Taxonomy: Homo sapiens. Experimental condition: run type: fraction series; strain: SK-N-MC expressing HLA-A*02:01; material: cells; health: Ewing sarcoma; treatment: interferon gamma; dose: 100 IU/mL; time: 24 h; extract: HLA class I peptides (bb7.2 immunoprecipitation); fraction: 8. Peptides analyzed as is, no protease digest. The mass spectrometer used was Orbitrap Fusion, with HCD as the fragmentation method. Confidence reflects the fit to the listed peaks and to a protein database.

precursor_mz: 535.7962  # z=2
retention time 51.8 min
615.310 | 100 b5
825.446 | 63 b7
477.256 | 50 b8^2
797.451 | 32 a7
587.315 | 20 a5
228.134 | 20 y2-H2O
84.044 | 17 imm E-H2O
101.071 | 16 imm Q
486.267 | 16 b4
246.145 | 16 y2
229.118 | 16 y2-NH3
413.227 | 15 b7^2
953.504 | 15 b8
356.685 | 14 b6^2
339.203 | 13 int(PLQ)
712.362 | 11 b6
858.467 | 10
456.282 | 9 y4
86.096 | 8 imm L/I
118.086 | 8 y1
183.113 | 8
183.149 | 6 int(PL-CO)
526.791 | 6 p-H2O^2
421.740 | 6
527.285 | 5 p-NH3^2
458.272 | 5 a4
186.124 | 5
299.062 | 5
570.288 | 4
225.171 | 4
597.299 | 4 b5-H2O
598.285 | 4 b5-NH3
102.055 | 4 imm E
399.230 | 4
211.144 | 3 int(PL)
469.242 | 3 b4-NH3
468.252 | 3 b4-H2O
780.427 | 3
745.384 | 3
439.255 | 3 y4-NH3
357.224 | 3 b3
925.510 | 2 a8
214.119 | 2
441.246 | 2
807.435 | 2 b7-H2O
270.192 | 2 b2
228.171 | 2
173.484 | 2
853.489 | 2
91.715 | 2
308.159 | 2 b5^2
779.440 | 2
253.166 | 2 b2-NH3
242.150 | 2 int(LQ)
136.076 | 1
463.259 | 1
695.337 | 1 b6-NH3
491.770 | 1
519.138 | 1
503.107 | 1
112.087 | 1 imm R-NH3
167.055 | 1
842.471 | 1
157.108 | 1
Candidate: RLSEEPLQV
ID confidence: 0.99
Competing matches: -
Modifications: none | Backbone bonds with an ion: 7 of 8 | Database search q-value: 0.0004 | Protein match: Endoplasmic reticulum aminopeptidase 1 (ERAP1, Q9NZ08) | Protein positions: 114-122 | Order not fixed by the main ion series: R1-L2